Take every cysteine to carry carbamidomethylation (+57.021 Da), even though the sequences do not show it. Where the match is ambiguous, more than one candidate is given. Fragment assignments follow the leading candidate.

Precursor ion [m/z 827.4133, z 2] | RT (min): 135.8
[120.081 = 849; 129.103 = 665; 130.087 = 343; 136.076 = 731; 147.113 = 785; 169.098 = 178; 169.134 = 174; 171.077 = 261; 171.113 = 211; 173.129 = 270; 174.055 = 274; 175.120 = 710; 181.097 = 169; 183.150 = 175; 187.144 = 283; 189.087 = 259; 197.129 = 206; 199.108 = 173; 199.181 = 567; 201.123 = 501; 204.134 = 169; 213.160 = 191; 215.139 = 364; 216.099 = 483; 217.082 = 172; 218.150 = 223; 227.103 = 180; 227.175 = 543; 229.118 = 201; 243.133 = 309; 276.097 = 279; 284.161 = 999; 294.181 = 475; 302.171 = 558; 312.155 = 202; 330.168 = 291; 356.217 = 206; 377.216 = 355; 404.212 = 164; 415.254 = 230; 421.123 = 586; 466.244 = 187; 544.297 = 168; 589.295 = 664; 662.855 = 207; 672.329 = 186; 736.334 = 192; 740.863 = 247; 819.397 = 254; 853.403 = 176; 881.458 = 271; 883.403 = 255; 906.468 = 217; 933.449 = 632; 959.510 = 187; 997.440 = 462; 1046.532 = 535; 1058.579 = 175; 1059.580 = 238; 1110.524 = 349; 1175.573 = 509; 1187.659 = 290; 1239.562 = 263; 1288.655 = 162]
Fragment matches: F immonium at 120.081 | b2-H2O at 171.077 | y1 at 175.120 | b2 at 189.087 | b3-H2O at 284.161 | b3 at 302.171 | LLE internal at 356.217 | y3 at 377.216 | b4 at 415.254 | b5 at 544.297 | y5 at 589.295 | y6-CH4SO at 672.329 | y6 at 736.334 | y7-CH4SO at 819.397 | y7 at 883.403 | y8-CH4SO at 933.449 | y8 at 997.440 | y9-CH4SO at 1046.532 | y9 at 1110.524 | y10-CH4SO at 1175.573 | y10 at 1239.562 | y11-CH4SO at 1288.655
Sequence: STLLEINFM(+15.99)PDTTR - confident
Mods: oxidation on M9
Calculated mass: 1652.8080 Da
Precursor mass error: +2.5 ppm
Intensity explained: 42%
Bonds covered: 10 of 13
From protein: Tubulin--tyrosine ligase-like protein 12 (ttll-12, Q09512)
Protein positions: 620-633
Protein's organism: Caenorhabditis elegans

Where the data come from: Organisms in this study: Caenorhabditis elegans and Homo sapiens. Protease used: trypsin. Instrument: Q Exactive HF, HCD.